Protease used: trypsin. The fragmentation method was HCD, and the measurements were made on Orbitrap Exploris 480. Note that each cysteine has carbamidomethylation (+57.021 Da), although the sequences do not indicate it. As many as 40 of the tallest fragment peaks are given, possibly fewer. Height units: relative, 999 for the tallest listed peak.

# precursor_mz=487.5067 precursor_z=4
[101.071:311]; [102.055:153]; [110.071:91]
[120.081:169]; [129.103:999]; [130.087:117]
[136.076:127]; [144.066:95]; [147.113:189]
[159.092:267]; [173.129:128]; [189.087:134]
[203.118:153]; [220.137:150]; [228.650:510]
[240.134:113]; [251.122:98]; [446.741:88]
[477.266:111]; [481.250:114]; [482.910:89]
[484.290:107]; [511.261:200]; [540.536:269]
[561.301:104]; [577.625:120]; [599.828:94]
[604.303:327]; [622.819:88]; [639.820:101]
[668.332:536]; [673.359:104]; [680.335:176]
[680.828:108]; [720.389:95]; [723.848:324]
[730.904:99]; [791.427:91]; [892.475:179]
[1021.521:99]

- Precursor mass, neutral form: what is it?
  Evaluating 4 × (m/z − 1.00728) gives 1945.998 Da.

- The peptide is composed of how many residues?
  Number of residues: 18.

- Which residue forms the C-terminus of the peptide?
  Lysine, i.e. K.

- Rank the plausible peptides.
  - AKQGVQGAWETAKDTTQK [99%]

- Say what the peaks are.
  147.113: y_1
477.266: y_4
720.389: y_6
791.427: y_7
892.475: y_8
446.741: y_8(2+)
1021.521: y_9
511.261: y_9(2+)
604.303: y_10(2+)
639.820: y_11(2+)
668.332: y_12(2+)
484.290: b_5
129.103: y_1-H2O
130.087: y_1-NH3
723.848: y_13-NH3(2+)
101.071: imm(Q)
102.055: imm(E)
159.092: imm(W)

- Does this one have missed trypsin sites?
  Yes; the enzyme missed 2, after K2 and K13.

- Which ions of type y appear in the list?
  y1, y4, y6, y7, y8, y9, y10, y11 and y12.

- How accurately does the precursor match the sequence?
  Compared with the calculated m/z (487.5037), the error amounts to +6.1 ppm.

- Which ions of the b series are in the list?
  b5.